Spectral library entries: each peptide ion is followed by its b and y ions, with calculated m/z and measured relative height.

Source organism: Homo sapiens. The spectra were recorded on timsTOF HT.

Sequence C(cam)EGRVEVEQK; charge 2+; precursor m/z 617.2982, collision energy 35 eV
275.171 42 y(2)
290.081 55 b(2)
347.102 36 b(3)
503.282 27 y(4)
602.271 80 b(5)
632.325 100 y(5)
731.314 66 b(6)
830.383 46 b(7)
944.516 84 y(8)
959.425 45 b(8)
1087.484 22 b(9)

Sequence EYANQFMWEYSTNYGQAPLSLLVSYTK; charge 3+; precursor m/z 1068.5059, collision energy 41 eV
248.160 20 y(2)
293.113 32 b(2)
411.224 36 y(3)
478.193 30 b(4)
498.256 100 y(4)
560.834 61 y(10)^2
596.353 29 y(11)^2
597.324 31 y(5)
606.252 25 b(5)
660.382 17 y(12)^2
688.893 30 y(13)^2
710.408 29 y(6)
753.320 13 b(6)
770.424 22 y(14)^2
823.492 16 y(7)
827.446 35 y(15)^2
877.970 55 y(16)^2
884.361 60 b(7)
910.524 26 y(8)
921.486 12 y(17)^2
1003.017 25 y(18)^2
1023.608 13 y(9)
1067.539 33 y(19)^2
1070.440 18 b(8)
1120.661 54 y(10)
1160.578 32 y(20)^2
1191.698 49 y(11)
1199.483 50 b(9)
1226.099 48 y(21)^2
1299.633 26 y(22)^2
1319.757 20 y(12)
1362.546 41 b(10)
1376.778 23 y(13)
1449.578 10 b(11)
1539.842 12 y(14)
1550.626 10 b(12)
1653.885 15 y(15)
1664.669 32 b(13)

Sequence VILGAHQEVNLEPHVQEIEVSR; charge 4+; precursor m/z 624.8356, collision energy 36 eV
213.160 9 b(2)
262.151 5 y(2)
361.219 10 y(3)
383.265 3 b(4)
454.302 6 b(5)
474.269 7 b(9)^2
480.261 4 y(8)^2
490.262 22 y(4)
548.791 44 y(9)^2
591.361 4 b(6)
597.317 100 y(10)^2
603.346 18 y(5)
661.839 8 y(11)^2
700.880 5 b(13)^2
718.381 13 y(12)^2
719.420 2 b(7)
732.389 13 y(6)
769.410 4 b(14)^2
775.402 14 y(13)^2
824.936 14 y(14)^2
848.462 11 b(8)
860.447 79 y(7)
889.458 10 y(15)^2
947.495 7 b(17)^2
947.531 3 b(9)
953.487 4 y(16)^2
959.516 7 y(8)
1022.016 5 y(17)^2
1057.535 18 y(18)^2
1061.574 2 b(10)
1068.558 7 b(19)^2
1086.046 4 y(19)^2
1096.575 10 y(9)
1142.588 5 y(20)^2
1174.658 3 b(11)
1193.627 32 y(10)
1322.670 7 y(11)
1435.754 4 y(12)
1549.797 5 y(13)

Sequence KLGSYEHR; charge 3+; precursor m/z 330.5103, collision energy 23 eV
312.178 100 y(2)
386.240 27 b(4)
441.220 89 y(3)
604.284 61 y(4)
691.316 58 y(5)
748.337 65 y(6)

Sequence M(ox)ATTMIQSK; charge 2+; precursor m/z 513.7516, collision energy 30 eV
320.127 45 b(3)
362.203 42 y(3)
475.287 99 y(4)
552.216 51 b(5)
606.328 39 y(5)
707.376 48 y(6)
808.423 100 y(7)
879.460 32 y(8)

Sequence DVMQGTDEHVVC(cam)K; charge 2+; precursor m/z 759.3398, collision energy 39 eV
215.103 16 b(2)
307.143 100 y(2)
346.143 26 b(3)
406.212 48 y(3)
474.202 25 b(4)
505.280 27 y(4)
531.223 46 b(5)
642.339 40 y(5)
771.382 36 y(6)
876.340 21 b(8)
886.409 26 y(7)
987.456 15 y(8)
1013.399 22 b(9)
1044.478 87 y(9)
1112.468 16 b(10)
1172.536 20 y(10)
1211.536 16 b(11)
1303.577 26 y(11)

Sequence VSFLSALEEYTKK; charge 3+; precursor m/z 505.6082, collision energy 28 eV
275.208 15 y(2)
334.176 12 b(3)
376.255 29 y(3)
399.206 10 y(6)^2
447.260 14 b(4)
455.748 18 y(7)^2
491.266 22 y(8)^2
534.292 7 b(5)
534.782 39 y(9)^2
539.319 25 y(4)
591.324 44 y(10)^2
605.329 14 b(6)
664.858 45 y(11)^2
668.361 33 y(5)
708.374 54 y(12)^2
718.413 10 b(7)
797.404 100 y(6)
910.488 37 y(7)
981.525 37 y(8)
1068.557 77 y(9)
1181.641 22 y(10)

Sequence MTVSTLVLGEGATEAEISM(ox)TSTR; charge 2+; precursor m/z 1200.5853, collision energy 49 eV
276.167 52 y(2)
363.199 75 y(3)
419.196 41 b(4)
464.246 60 y(4)
520.244 40 b(5)
611.282 54 y(5)
633.328 30 b(6)
698.314 100 y(6)
732.396 43 b(7)
811.398 92 y(7)
845.480 80 b(8)
902.502 37 b(9)
940.440 49 y(8)
1011.478 31 y(9)
1031.544 63 b(10)
1088.566 51 b(11)
1140.520 32 y(10)
1159.603 45 b(12)
1241.568 43 y(11)
1260.650 47 b(13)
1312.605 72 y(12)
1369.626 52 y(13)
1389.693 39 b(14)
1460.730 26 b(15)
1498.669 42 y(14)
1555.690 41 y(15)
1668.775 44 y(16)

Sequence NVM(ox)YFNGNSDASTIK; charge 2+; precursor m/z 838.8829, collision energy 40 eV
361.154 72 b(3)
721.373 54 y(7)
892.437 85 y(9)
1006.480 46 y(10)
1316.612 100 y(12)